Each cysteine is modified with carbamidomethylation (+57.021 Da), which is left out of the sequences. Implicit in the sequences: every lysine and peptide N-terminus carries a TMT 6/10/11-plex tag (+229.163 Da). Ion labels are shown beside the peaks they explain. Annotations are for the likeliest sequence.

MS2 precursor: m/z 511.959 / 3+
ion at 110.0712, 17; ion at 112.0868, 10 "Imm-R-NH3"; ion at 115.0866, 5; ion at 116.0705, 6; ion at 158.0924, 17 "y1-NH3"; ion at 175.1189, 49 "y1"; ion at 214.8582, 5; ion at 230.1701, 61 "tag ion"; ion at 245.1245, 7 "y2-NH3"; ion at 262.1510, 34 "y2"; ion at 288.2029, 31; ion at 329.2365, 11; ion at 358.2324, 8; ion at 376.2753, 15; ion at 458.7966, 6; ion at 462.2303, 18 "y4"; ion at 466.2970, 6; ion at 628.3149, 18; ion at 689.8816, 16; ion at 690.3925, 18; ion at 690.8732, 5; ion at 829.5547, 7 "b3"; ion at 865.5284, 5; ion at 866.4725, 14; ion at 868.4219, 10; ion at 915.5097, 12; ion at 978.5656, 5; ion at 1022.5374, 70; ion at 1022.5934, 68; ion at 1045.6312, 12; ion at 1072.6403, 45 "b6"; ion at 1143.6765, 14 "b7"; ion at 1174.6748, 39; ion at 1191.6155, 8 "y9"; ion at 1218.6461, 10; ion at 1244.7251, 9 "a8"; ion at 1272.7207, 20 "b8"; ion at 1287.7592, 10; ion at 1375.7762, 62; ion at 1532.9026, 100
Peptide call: IKEAGDAESR, confident
Modified residues: only the fixed ones; Molecular formula: C59[13C]8H114N16[15N]2O22; Intensity explained: 34%; Backbone bonds with an ion: 6 of 9; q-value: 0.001; Protein: 14-3-3 protein sigma (SFN, P31947); Termini: one end was not made by the enzyme; Residues whose order the peaks leave open: K2-E3, A4-D6

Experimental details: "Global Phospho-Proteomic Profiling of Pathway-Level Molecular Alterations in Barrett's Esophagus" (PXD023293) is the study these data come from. This one is from Homo sapiens. Sample conditions: material: esophageal biopsy; multiplexed: Barrett's esophagus, paired adjacent normal and non-Barrett's control biopsies. Digested with trypsin. These spectra were measured on Q Exactive HF-X. Fragments with a clear isotope pattern were recalculated as singly charged ions.